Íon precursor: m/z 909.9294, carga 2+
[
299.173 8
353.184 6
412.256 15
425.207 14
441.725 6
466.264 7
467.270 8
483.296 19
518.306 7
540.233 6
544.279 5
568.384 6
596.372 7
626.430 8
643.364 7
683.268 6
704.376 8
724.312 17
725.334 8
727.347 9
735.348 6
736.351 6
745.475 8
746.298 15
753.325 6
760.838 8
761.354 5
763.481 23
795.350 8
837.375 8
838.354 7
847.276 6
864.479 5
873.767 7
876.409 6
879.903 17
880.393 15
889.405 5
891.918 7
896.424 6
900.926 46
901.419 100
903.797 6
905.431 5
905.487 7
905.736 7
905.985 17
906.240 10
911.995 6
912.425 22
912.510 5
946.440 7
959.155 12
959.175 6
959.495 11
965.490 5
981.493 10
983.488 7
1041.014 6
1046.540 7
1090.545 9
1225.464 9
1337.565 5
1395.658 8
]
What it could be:
1. QGLLALTFDNPSDYDK and a sodium ion in place of a proton (+21.982 Da), position not fixed by the fragments (prob. 0.90)
Precursor neutral mass: 1817.844 Da
Labelled peaks: 425.207 = y3; 540.233 = y4; 724.312 = y6; 838.354 = y7; 760.838 = y13 2+; 299.173 = b3; 412.256 = b4; 483.296 = b5; 596.372 = b6; 981.493 = b9; 837.375 = y15-NH3 2+; 466.264 = b5-NH3; 568.384 = a6; 900.926 = prec-H2O 2+; 901.419 = prec-NH3 2+

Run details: Species: Adineta vaga. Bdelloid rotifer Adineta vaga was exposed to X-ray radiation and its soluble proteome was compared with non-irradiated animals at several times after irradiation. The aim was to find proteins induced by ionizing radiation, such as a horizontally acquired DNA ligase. Experimental condition: material: whole animal soluble protein extract. Digestion: trypsin. The experiment used timsTOF Pro as its mass spectrometer.